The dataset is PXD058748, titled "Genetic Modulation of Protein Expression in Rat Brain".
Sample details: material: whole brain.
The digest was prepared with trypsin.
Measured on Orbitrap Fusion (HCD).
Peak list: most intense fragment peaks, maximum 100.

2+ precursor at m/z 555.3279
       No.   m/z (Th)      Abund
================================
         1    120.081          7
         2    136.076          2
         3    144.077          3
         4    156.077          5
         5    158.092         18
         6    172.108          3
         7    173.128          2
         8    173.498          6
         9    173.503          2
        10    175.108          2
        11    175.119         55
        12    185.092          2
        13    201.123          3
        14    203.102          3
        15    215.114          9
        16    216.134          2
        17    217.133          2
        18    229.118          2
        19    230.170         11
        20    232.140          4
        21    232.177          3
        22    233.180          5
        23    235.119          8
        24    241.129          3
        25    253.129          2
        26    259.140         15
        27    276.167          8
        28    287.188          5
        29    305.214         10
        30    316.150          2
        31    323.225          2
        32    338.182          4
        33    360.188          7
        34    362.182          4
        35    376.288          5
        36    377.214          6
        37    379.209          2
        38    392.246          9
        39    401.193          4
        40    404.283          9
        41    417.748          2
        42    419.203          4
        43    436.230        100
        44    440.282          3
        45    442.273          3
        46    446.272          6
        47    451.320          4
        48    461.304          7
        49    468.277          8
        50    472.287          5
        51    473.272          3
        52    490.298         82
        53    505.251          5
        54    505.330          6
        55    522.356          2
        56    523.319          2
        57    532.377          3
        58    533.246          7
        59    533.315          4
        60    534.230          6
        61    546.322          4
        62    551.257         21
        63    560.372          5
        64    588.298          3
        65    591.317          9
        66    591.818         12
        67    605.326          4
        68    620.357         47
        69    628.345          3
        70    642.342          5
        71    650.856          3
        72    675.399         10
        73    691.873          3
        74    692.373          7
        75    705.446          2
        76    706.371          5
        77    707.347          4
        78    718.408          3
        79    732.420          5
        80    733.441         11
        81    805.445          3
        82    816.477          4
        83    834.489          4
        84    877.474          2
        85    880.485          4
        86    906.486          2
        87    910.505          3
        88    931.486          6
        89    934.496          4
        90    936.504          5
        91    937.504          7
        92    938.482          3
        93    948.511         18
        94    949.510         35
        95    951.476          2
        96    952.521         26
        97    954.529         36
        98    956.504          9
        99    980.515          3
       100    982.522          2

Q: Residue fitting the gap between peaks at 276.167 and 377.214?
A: gap=101.047; residue=threonine (T); residue mass=101.048

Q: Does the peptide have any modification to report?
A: Yes. Present: a TMTpro tag on the N-terminus.

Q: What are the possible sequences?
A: [TMTpro]-SLDLTTR [0.99]

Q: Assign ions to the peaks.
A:
* 175.119 = y1
* 276.167 = y2
* 377.214 = y3
* 490.298 = y4
* 605.326 = y5
* 718.408 = y6
* 392.246 = b1
* 505.330 = b2
* 620.357 = b3
* 733.441 = b4
* 834.489 = b5
* 158.092 = y1-NH3
* 259.140 = y2-NH3
* 360.188 = y3-NH3
* 472.287 = y4-H2O
* 473.272 = y4-NH3
* 588.298 = y5-NH3
* 816.477 = b5-H2O
* 705.446 = a4
* 546.322 = prec-H2O 2+
* 305.214 = cleaved tag

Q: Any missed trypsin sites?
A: None were missed.